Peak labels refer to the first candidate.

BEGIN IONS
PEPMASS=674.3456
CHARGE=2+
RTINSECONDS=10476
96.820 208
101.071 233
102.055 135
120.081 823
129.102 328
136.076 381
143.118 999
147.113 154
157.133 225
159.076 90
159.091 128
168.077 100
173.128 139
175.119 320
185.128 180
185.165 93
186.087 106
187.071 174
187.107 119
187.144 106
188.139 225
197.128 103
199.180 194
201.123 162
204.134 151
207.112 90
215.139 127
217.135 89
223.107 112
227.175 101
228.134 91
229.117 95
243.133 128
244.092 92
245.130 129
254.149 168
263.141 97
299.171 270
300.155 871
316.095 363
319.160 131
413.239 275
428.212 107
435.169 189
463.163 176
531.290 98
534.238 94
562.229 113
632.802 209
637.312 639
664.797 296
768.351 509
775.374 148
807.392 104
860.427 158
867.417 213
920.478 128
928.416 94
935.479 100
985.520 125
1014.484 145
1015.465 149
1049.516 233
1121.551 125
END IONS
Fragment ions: 147.113 [y1 +K] | 204.134 [y2 +G] | 319.160 [y3 +D] | 807.392 [y7] | 920.478 [y8 +L] | 1049.516 [y9 +E] | 299.171 [b2 +[Carbamidomethyl]-LQ] | 428.212 [b3 +E] | 129.102 [y1-H2O] | 187.107 [y2-NH3] | 985.520 [y9-CH4SO] | 143.118 [a1] | 101.071 [immonium Q] | 102.055 [immonium E]
Peptide: [Carbamidomethyl]-LQELM[Oxidation]DLLDGK
Posterior probability: 75%
Observed mass: 1346.677 Da

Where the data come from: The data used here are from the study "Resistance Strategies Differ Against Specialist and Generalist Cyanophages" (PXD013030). Conditions of this sample: organism: Synechococcus; treatment: cyanophage infection. The peptides come from proteins digested with trypsin. Peptides were fragmented with HCD and the spectra were recorded on Q Exactive.